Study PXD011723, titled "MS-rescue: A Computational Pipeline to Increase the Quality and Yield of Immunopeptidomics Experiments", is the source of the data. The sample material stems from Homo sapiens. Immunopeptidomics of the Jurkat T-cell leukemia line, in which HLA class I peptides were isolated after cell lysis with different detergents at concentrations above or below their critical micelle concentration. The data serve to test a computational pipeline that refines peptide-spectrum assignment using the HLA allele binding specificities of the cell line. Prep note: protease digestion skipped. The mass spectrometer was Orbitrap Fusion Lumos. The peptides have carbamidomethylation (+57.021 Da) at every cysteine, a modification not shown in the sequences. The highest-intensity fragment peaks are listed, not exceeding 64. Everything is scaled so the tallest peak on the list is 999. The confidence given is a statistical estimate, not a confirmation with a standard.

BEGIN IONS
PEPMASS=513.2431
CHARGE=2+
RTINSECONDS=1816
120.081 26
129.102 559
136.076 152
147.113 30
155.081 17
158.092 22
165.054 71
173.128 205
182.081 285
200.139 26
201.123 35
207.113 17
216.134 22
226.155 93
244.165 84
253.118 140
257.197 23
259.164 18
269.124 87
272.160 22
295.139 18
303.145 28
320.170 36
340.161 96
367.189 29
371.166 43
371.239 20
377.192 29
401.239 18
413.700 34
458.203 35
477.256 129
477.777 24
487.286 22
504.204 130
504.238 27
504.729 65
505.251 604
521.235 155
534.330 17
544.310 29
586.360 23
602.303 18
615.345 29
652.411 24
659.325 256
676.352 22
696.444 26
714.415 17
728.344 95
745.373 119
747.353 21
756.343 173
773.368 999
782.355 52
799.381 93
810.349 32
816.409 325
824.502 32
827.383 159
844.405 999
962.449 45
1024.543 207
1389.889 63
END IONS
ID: YRGQPGNAY, probability 99%
Calculated monoisotopic mass: 1024.4726 Da
Bond coverage: 7 of 8
Source protein: RNA-binding protein 14 (RBM14, Q96PK6)
Location: 540-548
Taxon: Homo sapiens
Measured neutral mass: 1024.472 Da
Ions assigned:
* 773.368 = b7
* 844.405 = b8
* 505.251 = b4
* 816.409 = a8
* 182.081 = y1
* 659.325 = b6
* 756.343 = b7-17
* 827.383 = b8-17
* 521.235 = y5
* 136.076 = Imm-Y
* 253.118 = y2
* 504.204 = y5-17
* 477.256 = a4
* 745.373 = a7
* 340.161 = int. GQPG
* 269.124 = int. PGN
* 504.729 = prec-17^2
* 320.170 = b2
* 413.700 = b8-18^2
* 377.192 = b3
* 303.145 = b2-17
* 504.238 = prec-18^2
* 602.303 = b5
* 155.081 = int. PG